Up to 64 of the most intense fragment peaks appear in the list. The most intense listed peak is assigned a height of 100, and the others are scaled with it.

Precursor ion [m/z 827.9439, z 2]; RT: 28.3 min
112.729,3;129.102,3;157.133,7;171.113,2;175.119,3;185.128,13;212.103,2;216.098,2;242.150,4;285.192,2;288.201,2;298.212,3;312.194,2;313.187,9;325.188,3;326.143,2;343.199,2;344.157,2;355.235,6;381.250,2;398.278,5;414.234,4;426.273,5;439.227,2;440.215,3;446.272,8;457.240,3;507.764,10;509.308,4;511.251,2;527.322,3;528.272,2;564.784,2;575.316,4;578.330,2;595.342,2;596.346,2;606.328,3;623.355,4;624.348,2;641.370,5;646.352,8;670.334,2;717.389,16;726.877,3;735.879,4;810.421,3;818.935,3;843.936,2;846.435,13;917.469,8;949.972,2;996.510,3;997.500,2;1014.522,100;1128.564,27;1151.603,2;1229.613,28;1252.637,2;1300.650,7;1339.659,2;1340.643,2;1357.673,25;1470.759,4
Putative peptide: ALIGATNPAEAAEGTIR (firm)
PTMs: none | Chemical formula: C70H119N21O25 | Calculated monoisotopic mass: 1653.8686 Da | Error: +2.8 ppm | Cleavages seen: 14 of 16 | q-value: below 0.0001 | Source protein: Nucleoside diphosphate kinase (ndk, F0RH61) | Location: 88-104 | Order not shown by the fragments: A1-L2, G14-T15
Fragment annotation: y1+ 175.12, y2+ 288.20, y4+ 446.27, y5+ 575.32, y6+ 646.35, y7+ 717.39, y8+ 846.44, y9+ 917.47, y10+ 1014.52, y10++ 507.76, y11+ 1128.56, y11++ 564.78, y12+ 1229.61, y13+ 1300.65, y14+ 1357.67, y15+ 1470.76, y15++ 735.88, b2+ 185.13, b3+ 298.21, b4+ 355.24, b5+ 426.27, b6+ 527.32, y10-H2O+ 996.51, y10-NH3+ 997.50, y14-H2O+ 1339.66, y14-NH3+ 1340.64, y14-H2O++ 670.33, y15-H2O++ 726.88, b6-H2O+ 509.31, b7-H2O+ 623.36, a2+ 157.13, a5+ 398.28, p-H2O++ 818.94, internal IG 171.11, internal NP 212.10, internal TN 216.10, internal IGA 242.15, internal IGAT 343.20, internal GATN 344.16, internal PAEAA 440.22

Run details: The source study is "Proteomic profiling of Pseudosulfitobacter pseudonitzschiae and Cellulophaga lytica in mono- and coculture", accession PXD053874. Organisms in this study: Cellulophaga lytica and Pseudosulfitobacter pseudonitzschiae. Recorded for this sample: material: cells from agar colonies; medium: RMAR agar (1.2% agar). The digesting enzyme was trypsin. Measured on Orbitrap Exploris 480 (HCD).